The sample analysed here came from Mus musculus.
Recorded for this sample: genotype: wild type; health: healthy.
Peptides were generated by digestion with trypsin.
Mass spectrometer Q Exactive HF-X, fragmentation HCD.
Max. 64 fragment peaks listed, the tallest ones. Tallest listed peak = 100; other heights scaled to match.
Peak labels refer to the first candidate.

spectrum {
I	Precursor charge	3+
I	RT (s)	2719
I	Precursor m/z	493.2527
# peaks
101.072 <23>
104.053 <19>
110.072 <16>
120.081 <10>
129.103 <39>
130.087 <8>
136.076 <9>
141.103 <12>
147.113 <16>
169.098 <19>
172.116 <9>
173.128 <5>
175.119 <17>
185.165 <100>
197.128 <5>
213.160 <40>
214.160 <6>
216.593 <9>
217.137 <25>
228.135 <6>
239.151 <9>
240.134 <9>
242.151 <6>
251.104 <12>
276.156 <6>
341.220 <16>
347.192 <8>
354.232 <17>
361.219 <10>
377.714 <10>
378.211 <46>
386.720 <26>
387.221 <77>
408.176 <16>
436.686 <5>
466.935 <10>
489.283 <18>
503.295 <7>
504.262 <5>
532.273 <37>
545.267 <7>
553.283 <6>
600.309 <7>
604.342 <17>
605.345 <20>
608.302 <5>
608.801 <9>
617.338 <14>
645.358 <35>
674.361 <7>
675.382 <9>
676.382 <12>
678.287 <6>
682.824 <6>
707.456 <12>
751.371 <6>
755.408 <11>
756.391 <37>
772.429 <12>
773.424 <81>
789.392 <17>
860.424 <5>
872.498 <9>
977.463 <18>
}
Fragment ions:
147.113 → y1 +K
276.156 → y2 +E
751.371 → y7
977.463 → y9 +PE
553.283 → y10^2 +K
129.103 → y1-18
130.087 → y1-17
608.302 → y11-18^2
608.801 → y11-17^2
217.137 → a2
101.072 → imm Q
104.053 → imm M
Candidates:
  MLQKPESAVSMEK | 90%
Modifications: none; Formula: C62H108N16O21S2; Theoretical neutral mass: 1476.7316 Da; Mass error: +3.1 ppm; Bonds covered: 5 of 12; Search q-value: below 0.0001; Protein: Nesprin-2 (Syne2, Q6ZWQ0); Species: Mus musculus; Measured neutral mass: 1476.736 Da; Order taken from the database: M1-Q3, P5-E6, S7-M11
Likely interfering peptide: LVPATSVAAR [z=2] - y1 175.119, b2 213.160, y5 503.295, y6 604.342, y7 675.382, y8 772.429